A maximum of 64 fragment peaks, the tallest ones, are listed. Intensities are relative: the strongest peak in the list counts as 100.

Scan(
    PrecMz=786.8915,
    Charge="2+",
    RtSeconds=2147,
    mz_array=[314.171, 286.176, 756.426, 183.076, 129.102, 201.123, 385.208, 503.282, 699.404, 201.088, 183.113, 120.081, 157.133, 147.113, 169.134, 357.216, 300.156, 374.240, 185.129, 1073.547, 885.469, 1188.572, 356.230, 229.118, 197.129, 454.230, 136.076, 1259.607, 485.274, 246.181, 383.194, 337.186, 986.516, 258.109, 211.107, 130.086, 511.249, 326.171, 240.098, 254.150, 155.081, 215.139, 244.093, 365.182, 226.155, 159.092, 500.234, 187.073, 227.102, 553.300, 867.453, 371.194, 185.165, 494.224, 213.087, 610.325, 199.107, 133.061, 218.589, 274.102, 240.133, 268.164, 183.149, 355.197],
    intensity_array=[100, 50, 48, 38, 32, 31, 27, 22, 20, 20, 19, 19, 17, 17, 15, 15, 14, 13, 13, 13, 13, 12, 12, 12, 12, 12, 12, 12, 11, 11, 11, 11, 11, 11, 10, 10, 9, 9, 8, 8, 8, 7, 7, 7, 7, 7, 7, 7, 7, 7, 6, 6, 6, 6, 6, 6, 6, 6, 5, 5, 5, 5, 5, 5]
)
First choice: (ac)-SAIADSTEGPVEQVK (confident, 99%)
Calculated monoisotopic mass: 1571.7679 Da
Intensity explained: 81%
Backbone bonds with an ion: 12 of 14
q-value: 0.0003
Stretches of unproven order: S1-A2, P10-V11
Fragment assignments: 129.102 y1-H2O | 130.086 y1-NH3 | 147.113 y1 | 155.081 internal GP | 157.133 internal AI-CO | 169.134 internal PV-CO | 183.076 b2-H2O | 185.129 internal AI | 187.073 internal AD | 197.129 internal PV | 201.088 b2 | 201.123 internal VE-CO | 211.107 internal VE-H2O | 229.118 internal VE | 240.098 internal EQ-H2O | 246.181 y2 | 254.150 internal GPV | 258.109 internal EQ | 274.102 internal ADS | 286.176 a3 | 300.156 internal IAD | 314.171 b3 | 326.171 internal PVE | 356.230 y3-H2O | 357.216 y3-NH3 | 371.194 internal AIAD | 374.240 y3 | 383.194 internal EGPV | 385.208 b4 | 454.230 internal PVEQ | 485.274 y4-H2O | 500.234 b5 | 503.282 y4 | 553.300 internal PVEQV | 699.404 y6 | 756.426 y7 | 867.453 y8-H2O | 885.469 y8 | 986.516 y9 | 1073.547 y10 | 1188.572 y11 | 1259.607 y12

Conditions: Recorded for this sample: organism: Alternaria alternata; material: resting conidia. Digestion was done with trypsin. Source instrument: Q Exactive.